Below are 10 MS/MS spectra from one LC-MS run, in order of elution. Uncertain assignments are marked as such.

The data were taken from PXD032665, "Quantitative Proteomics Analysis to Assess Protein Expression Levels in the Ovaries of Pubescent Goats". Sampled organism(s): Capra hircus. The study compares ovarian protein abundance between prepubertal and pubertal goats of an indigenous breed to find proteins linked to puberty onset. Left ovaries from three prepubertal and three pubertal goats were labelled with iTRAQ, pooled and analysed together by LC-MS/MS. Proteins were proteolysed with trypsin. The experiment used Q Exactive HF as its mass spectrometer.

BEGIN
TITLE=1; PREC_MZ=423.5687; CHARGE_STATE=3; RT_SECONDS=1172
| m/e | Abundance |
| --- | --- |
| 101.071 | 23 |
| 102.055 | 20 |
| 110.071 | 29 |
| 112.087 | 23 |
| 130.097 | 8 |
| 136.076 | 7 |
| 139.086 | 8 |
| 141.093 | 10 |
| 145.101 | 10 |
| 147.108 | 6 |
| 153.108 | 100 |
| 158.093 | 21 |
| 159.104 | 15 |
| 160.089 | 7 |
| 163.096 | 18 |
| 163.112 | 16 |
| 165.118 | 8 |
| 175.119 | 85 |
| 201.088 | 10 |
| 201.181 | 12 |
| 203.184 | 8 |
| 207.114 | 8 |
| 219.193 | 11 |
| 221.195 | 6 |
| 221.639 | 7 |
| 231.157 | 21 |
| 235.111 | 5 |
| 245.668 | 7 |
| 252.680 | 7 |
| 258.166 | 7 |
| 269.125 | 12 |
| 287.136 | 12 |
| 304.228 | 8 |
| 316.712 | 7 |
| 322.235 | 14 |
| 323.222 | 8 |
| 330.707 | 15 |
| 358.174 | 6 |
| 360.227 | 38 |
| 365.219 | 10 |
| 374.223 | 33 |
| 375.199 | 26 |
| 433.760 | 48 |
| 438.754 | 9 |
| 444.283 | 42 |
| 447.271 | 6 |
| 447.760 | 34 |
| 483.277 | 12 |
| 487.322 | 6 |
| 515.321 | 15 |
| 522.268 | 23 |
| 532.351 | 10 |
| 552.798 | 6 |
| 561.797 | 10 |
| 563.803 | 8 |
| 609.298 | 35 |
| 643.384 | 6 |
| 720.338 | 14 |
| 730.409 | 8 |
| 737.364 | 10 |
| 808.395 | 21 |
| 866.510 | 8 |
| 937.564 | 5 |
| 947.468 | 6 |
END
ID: (itraq8)-RAQSFAER
Estimated probability: 99%
Modified residues: an iTRAQ 8-plex tag on the N-terminus | Elemental formula: C47[13C]7H89N18[15N]O16 | Calculated mass: 1267.6940 Da | Error: -7.6 ppm | Cleavages seen: 7 of 7 | Precursor neutral mass: 1267.684 Da
Peaks accounted for: imm Q = 101.071, imm E = 102.055, imm R-NH3 = 112.087, y1-NH3 = 158.093, y1 = 175.119, internal AE = 201.088, b1 2+ = 231.157, b2-NH3 2+ = 258.166, y2-NH3 = 287.136, b3 2+ = 330.707, y3-NH3 = 358.174, b4-H2O 2+ = 365.219, b4 2+ = 374.223, y3 = 375.199, b5-H2O 2+ = 438.754, b5 2+ = 447.760, b6 2+ = 483.277, b2-NH3 = 515.321, y4 = 522.268, b2 = 532.351, y5 = 609.298, b3-NH3 = 643.384, y6-NH3 = 720.338, b4-NH3 = 730.409, y6 = 737.364, y7 = 808.395

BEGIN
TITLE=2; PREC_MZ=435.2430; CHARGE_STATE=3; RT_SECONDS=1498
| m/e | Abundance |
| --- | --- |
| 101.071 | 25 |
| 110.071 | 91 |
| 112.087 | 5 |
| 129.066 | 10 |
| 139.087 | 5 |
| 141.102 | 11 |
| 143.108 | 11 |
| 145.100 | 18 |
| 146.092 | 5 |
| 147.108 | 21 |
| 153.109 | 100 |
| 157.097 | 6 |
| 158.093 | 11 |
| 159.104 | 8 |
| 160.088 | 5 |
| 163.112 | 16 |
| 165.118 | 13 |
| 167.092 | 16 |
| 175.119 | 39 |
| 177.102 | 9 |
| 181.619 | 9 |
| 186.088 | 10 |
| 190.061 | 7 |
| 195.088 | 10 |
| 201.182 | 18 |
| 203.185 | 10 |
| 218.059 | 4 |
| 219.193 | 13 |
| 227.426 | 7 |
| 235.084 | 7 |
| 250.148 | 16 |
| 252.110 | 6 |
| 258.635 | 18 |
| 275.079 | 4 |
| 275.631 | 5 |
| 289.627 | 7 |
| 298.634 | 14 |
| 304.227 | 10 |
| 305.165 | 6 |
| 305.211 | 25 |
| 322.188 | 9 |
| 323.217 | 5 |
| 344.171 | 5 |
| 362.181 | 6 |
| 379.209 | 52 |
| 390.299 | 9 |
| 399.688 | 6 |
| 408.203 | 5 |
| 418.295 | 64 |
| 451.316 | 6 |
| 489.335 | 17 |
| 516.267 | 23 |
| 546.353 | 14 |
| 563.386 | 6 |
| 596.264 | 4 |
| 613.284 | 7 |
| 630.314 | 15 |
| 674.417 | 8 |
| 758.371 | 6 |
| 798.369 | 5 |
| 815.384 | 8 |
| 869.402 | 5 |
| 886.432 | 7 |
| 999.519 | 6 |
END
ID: (itraq8)-LAGQNHGFR
Estimated probability: 99%
Modified residues: an iTRAQ 8-plex tag on the N-terminus | Elemental formula: C50[13C]7H90N19[15N]O15 | Calculated mass: 1302.7100 Da | Error: -2.1 ppm | Cleavages seen: 8 of 8 | Precursor neutral mass: 1302.707 Da
Peaks accounted for: imm Q = 101.071, imm H = 110.071, imm R-NH3 = 112.087, internal AG = 129.066, y1-NH3 = 158.093, internal HG-CO = 167.092, y1 = 175.119, internal GQ = 186.088, internal HG = 195.088, internal NH = 252.110, y4 2+ = 258.635, y2-NH3 = 305.165, whole tag = 305.211, y2 = 322.188, y3-NH3 = 362.181, y3 = 379.209, a1 = 390.299, y7-NH3 2+ = 399.688, y7 2+ = 408.203, b1 = 418.295, b2 = 489.335, y4 = 516.267, b3 = 546.353, y5-NH3 = 613.284, y5 = 630.314, b4 = 674.417, y6 = 758.371, y7-NH3 = 798.369, y7 = 815.384, y8-NH3 = 869.402, y8 = 886.432

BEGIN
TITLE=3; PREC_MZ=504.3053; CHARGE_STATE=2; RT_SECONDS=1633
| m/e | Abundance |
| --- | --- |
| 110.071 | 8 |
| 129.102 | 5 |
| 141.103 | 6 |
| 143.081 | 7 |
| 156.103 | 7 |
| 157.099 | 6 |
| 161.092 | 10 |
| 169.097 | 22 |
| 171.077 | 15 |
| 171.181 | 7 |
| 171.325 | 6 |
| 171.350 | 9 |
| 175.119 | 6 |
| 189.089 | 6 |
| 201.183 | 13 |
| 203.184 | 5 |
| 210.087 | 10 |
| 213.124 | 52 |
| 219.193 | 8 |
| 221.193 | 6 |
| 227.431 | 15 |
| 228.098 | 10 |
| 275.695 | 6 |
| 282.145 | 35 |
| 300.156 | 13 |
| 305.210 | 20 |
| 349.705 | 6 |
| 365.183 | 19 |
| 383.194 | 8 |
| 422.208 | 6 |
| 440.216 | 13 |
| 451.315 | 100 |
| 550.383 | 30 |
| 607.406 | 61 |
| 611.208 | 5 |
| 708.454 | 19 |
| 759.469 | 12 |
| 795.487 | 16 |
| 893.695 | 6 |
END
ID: (ac)-AVSTGVK(itraq8)
Estimated probability: 99%
Modified residues: acetylation on the N-terminus and an iTRAQ 8-plex tag on K7 | Elemental formula: C37[13C]7H78N11[15N]O14 | Calculated mass: 1006.5966 Da | Error: -0.5 ppm | Cleavages seen: 5 of 6 | Precursor neutral mass: 1006.596 Da
Peaks accounted for: internal GV-CO = 129.102, internal GV = 157.099, b2 = 213.124, b3-H2O = 282.145, b3 = 300.156, whole tag = 305.210, b4-H2O = 383.194, b5-H2O = 440.216, y1 = 451.315, y2 = 550.383, y3 = 607.406, y4 = 708.454, y5 = 795.487

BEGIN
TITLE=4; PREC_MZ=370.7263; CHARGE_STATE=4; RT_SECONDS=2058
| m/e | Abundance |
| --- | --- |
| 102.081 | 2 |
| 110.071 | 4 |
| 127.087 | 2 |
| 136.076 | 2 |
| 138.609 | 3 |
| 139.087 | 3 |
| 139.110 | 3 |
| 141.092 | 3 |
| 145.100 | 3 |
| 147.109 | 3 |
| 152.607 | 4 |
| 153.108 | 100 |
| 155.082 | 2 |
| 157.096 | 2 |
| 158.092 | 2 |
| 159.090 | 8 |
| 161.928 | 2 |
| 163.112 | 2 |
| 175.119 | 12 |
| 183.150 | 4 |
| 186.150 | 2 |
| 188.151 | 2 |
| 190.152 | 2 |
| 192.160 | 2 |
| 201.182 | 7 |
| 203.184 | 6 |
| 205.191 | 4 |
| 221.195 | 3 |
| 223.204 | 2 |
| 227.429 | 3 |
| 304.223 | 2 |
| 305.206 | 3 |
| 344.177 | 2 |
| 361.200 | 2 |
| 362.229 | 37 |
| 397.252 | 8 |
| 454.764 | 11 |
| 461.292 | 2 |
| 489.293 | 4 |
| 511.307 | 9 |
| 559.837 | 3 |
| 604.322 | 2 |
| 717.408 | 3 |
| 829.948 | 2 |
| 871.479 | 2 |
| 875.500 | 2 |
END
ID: (itraq8)-GPLDK(itraq8)WR
Estimated probability: 99%
Modified residues: an iTRAQ 8-plex tag on the N-terminus and an iTRAQ 8-plex tag on K5 | Elemental formula: C54[13C]14H110N18[15N]2O16 | Calculated mass: 1478.8819 Da | Error: -3.9 ppm | Cleavages seen: 6 of 6 | Precursor neutral mass: 1478.876 Da
Peaks accounted for: y1-NH3 = 158.092, imm W = 159.090, y1 = 175.119, y2-NH3 = 344.177, y2 = 361.200, b1 = 362.229, y3 2+ = 397.252, y4 2+ = 454.764, y5 2+ = 511.307, y6 2+ = 559.837

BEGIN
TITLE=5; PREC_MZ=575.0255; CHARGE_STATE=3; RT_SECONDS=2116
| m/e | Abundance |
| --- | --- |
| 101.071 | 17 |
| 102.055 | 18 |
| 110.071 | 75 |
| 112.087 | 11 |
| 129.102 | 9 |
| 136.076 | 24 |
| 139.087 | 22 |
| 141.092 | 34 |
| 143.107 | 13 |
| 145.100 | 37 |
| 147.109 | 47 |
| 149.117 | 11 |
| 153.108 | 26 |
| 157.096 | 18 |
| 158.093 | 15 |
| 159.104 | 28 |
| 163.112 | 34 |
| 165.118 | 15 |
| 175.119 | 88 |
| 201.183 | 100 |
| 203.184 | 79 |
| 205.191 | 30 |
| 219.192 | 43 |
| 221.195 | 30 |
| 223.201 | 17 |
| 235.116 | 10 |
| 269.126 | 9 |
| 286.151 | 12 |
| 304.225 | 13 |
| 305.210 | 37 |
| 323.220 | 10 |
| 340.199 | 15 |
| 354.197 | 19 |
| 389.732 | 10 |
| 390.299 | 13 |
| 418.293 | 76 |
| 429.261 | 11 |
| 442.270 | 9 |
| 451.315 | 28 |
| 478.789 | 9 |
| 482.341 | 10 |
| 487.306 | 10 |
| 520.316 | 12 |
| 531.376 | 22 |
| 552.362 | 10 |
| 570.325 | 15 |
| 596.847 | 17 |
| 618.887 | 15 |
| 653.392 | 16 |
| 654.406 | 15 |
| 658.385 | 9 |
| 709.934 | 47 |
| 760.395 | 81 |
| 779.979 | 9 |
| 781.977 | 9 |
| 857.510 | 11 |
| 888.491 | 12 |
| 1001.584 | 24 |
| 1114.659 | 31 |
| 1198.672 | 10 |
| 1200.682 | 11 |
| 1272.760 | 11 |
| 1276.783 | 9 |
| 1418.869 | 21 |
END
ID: (itraq8)-LLK(itraq8)GESALQR
Estimated probability: 99%
Modified residues: an iTRAQ 8-plex tag on the N-terminus and an iTRAQ 8-plex tag on K3 | Elemental formula: C62[13C]14H135N21[15N]2O21 | Calculated mass: 1722.0613 Da | Error: -3.9 ppm | Cleavages seen: 6 of 9 | Precursor neutral mass: 1722.055 Da
Peaks accounted for: imm Q = 101.071, imm E = 102.055, imm R-NH3 = 112.087, y1-NH3 = 158.093, y1 = 175.119, y2-NH3 = 286.151, whole tag = 305.210, a1 = 390.299, b1 = 418.293, b3 2+ = 482.341, b2 = 531.376, y8 2+ = 596.847, b6 2+ = 618.887, y9 2+ = 653.392, b7 2+ = 654.406, y7 = 760.395

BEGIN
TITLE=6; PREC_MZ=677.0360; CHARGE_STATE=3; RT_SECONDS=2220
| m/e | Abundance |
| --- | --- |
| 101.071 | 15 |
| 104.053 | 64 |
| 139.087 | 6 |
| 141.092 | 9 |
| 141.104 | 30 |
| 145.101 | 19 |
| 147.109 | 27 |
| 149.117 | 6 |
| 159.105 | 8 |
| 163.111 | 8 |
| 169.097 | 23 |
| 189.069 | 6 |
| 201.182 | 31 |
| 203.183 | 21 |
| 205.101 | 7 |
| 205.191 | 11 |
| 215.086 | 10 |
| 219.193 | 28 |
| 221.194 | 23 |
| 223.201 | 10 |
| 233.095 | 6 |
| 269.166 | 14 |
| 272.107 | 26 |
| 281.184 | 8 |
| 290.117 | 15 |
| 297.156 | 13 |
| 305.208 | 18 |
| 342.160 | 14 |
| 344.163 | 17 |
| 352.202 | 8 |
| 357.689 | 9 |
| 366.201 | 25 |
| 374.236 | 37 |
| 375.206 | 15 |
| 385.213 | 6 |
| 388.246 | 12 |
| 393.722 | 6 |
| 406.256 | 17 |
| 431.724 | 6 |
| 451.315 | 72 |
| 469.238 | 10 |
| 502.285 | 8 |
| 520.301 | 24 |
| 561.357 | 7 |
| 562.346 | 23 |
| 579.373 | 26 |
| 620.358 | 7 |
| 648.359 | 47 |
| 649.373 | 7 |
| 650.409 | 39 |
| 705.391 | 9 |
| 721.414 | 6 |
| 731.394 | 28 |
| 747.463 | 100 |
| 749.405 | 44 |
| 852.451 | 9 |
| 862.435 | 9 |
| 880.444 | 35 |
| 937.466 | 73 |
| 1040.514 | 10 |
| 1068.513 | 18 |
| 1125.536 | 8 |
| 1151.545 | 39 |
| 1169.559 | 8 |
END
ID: (itraq8)-TNQTMGMTLPAQK(itraq8)
Estimated probability: 99%
Modified residues: an iTRAQ 8-plex tag on the N-terminus and an iTRAQ 8-plex tag on K13 | Elemental formula: C72[13C]14H149N23[15N]2O26S2 | Calculated mass: 2028.0957 Da | Error: -4.7 ppm | Cleavages seen: 12 of 12 | Precursor neutral mass: 2028.086 Da
Peaks accounted for: imm Q = 101.071, imm M = 104.053, internal PA = 169.097, internal MG = 189.069, internal TM-CO = 205.101, internal TM-H2O = 215.086, internal TM = 233.095, internal TMG-H2O = 272.107, internal TMG = 290.117, internal PAQ = 297.156, whole tag = 305.208, y4 2+ = 374.236, b1 = 406.256, y1 = 451.315, b2-H2O = 502.285, b2 = 520.301, y2-NH3 = 562.346, y2 = 579.373, a3 = 620.358, b3 = 648.359, y3 = 650.409, a4 = 721.414, b4-H2O = 731.394, y4 = 747.463, b4 = 749.405, a5 = 852.451, b5-H2O = 862.435, b5 = 880.444, b6 = 937.466, a7 = 1040.514, b7 = 1068.513, b8-H2O = 1151.545, b8 = 1169.559

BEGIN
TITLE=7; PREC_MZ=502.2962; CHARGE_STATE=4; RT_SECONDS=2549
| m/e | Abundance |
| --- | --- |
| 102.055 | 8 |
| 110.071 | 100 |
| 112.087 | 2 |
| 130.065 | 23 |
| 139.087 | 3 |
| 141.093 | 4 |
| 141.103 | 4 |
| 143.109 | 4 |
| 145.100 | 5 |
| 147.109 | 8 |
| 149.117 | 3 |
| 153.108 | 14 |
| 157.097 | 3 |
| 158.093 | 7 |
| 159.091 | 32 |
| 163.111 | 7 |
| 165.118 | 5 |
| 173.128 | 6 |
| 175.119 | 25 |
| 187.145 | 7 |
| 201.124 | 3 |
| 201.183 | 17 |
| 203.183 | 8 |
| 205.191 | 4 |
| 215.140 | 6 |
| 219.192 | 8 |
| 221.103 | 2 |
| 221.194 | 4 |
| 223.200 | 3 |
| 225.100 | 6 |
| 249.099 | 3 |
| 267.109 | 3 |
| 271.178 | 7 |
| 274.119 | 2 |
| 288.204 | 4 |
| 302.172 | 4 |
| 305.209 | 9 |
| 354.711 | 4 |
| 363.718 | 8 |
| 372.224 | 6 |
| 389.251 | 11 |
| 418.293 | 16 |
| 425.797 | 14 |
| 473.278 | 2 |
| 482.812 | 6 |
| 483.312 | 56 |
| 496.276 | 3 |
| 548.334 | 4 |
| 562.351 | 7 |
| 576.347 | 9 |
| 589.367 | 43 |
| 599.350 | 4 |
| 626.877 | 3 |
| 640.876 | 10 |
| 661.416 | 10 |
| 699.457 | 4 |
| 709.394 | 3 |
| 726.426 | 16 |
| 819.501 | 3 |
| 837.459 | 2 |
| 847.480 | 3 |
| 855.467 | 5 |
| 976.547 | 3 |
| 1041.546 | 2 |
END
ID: (itraq8)-LK(itraq8)DWEHSITLR
Estimated probability: 99%
Modified residues: an iTRAQ 8-plex tag on the N-terminus and an iTRAQ 8-plex tag on K2 | Elemental formula: C77[13C]14H148N24[15N]2O24 | Calculated mass: 2005.1570 Da | Error: -0.7 ppm | Cleavages seen: 9 of 10 | Precursor neutral mass: 2005.156 Da
Peaks accounted for: imm E = 102.055, imm H = 110.071, imm R-NH3 = 112.087, y1-NH3 = 158.093, imm W = 159.091, internal SI-CO = 173.128, y1 = 175.119, internal IT-CO = 187.145, internal SI = 201.124, internal IT = 215.140, internal HS = 225.100, internal EH-H2O = 249.099, internal EH = 267.109, y2-NH3 = 271.178, y2 = 288.204, internal SIT = 302.172, y6-H2O 2+ = 354.711, y6 2+ = 363.718, y3-NH3 = 372.224, y3 = 389.251, b1 = 418.293, b2 2+ = 425.797, b6 3+ = 473.278, b3 2+ = 483.312, internal K(itraq8)D = 548.334, b4 2+ = 576.347, y5 = 589.367, b5 2+ = 640.876, b6 2+ = 709.394, y6 = 726.426, y7-H2O = 837.459, y7 = 855.467, y8 = 1041.546

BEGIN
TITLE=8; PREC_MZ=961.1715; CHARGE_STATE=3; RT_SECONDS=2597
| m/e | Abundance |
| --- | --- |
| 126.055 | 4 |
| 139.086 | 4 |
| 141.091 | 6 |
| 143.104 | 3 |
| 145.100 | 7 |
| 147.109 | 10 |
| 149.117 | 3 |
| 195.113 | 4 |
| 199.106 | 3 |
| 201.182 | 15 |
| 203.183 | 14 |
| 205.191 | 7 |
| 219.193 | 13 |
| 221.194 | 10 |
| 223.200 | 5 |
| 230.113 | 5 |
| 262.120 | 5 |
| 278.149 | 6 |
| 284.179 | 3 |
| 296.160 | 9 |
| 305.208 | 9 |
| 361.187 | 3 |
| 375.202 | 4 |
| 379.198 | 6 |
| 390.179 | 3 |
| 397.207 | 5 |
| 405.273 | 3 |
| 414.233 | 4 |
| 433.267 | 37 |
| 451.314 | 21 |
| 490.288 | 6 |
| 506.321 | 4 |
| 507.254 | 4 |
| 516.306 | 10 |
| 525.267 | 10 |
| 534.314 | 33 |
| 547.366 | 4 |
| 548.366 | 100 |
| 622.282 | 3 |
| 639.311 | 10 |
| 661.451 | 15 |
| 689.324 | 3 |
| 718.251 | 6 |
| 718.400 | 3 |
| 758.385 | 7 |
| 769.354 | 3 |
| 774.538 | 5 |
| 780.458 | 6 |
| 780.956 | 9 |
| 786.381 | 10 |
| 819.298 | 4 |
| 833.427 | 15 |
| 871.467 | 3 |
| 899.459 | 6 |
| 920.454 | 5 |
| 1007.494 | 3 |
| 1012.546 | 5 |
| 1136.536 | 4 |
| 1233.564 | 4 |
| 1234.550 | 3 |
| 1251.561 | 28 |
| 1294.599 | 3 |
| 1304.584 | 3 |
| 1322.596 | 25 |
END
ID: (itraq8)-QTPSDSSEDAPPTTQNFIIPK(itraq8)
Estimated probability: 99%
Modified residues: an iTRAQ 8-plex tag on the N-terminus and an iTRAQ 8-plex tag on K21 | Elemental formula: C112[13C]14H201N31[15N]2O43 | Calculated mass: 2880.4966 Da | Error: -1.4 ppm | Cleavages seen: 13 of 20 | Precursor neutral mass: 2880.493 Da
Peaks accounted for: internal PP = 195.113, internal TP = 199.106, internal TQ = 230.113, internal NF = 262.120, internal PPT-H2O = 278.149, internal PPT = 296.160, internal NFI = 375.202, internal QNF = 390.179, internal PPTT = 397.207, a1 = 405.273, b1 = 433.267, y1 = 451.314, a2 = 506.321, b2-H2O = 516.306, internal PPTTQ = 525.267, b2 = 534.314, y2 = 548.366, internal PPTTQN = 639.311, y3 = 661.451, internal PTTQNF = 689.324, b4 = 718.400, y4 = 774.538, y11 2+ = 780.458, y11 2+ iso1 = 780.956, b5 = 833.427, b6 = 920.454, b7 = 1007.494, b8 = 1136.536, b9-H2O = 1233.564, b9-NH3 = 1234.550, b9 = 1251.561, a10 = 1294.599, b10-H2O = 1304.584, b10 = 1322.596

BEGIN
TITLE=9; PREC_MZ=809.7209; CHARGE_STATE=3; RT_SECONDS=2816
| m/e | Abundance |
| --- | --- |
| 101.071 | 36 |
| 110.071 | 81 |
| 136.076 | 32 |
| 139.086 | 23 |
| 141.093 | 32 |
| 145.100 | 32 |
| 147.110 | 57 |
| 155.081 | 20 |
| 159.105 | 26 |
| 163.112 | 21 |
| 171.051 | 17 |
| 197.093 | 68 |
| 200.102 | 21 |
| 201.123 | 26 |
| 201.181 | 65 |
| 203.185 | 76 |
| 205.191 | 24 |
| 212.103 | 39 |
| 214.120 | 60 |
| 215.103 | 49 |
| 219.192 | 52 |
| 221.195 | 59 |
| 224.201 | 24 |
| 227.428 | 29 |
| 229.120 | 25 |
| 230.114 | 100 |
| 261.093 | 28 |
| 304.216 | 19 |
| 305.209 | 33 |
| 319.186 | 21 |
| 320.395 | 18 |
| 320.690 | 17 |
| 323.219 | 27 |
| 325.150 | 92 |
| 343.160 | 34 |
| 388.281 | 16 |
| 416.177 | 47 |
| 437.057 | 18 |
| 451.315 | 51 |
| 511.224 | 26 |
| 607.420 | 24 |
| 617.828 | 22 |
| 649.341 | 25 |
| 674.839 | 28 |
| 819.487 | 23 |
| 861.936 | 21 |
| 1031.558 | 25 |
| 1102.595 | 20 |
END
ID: (ac)-ATQADLMELDMAM(ox)EPDRK(itraq8)
Estimated probability: 55%
Other possibilities: (ac)-ATQADLMELDM(ox)AMEPDRK(itraq8), 25%
The peaks do not settle the modification site.
Precursor neutral mass: 2426.141 Da
Peaks accounted for for the leading candidate: imm Q = 101.071, b2-H2O = 197.093, b2 = 215.103, y2 2+ = 304.216, b3-H2O = 325.150, b3 = 343.160, internal TQAD = 416.177, y1 = 451.315, b5-H2O = 511.224, y2 = 607.420, y8 2+ = 649.341, y4 = 819.487

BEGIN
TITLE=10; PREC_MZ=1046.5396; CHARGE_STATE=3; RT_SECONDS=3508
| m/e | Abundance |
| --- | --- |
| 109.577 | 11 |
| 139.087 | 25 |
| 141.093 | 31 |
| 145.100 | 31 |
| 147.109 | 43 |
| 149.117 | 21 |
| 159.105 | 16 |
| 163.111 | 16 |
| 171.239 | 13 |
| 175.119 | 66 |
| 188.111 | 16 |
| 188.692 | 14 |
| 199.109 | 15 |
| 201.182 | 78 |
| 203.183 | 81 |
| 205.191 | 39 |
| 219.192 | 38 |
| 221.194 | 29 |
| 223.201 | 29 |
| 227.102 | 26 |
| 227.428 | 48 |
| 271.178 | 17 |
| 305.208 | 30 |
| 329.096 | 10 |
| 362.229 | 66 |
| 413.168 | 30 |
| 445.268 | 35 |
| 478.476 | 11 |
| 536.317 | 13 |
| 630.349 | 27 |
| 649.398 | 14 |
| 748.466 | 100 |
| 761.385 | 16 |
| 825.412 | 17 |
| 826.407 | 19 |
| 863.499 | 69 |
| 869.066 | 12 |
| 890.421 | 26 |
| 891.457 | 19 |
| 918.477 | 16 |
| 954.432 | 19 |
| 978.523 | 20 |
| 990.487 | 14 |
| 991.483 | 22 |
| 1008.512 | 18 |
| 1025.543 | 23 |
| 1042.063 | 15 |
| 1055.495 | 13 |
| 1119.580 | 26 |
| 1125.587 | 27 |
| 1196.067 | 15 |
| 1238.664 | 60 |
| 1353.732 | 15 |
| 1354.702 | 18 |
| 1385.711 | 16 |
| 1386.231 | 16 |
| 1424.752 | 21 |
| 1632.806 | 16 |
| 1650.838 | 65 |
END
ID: (itraq8)-GMGQM(ox)ETK(itraq8)PEADLFDDVITFIR
Estimated probability: 65%
Other possibilities: (itraq8)-GM(ox)GQMETK(itraq8)PEADLFDDVITFIR, 30%
The peaks do not settle the modification site.
Precursor neutral mass: 3136.597 Da
Peaks accounted for for the leading candidate: y1 = 175.119, y2-NH3 = 271.178, b1 = 362.229, internal PEAD = 413.168, y4 = 536.317, y5 = 649.398, y6 = 748.466, b5-CH4SO = 761.385, y7 = 863.499, b6 = 954.432, y8 = 978.523, b7-CH4SO = 991.483, y15 2+ = 1042.063, b7 = 1055.495, y9 = 1125.587, y10 = 1238.664, y12 = 1424.752, y14-H2O = 1632.806, y14 = 1650.838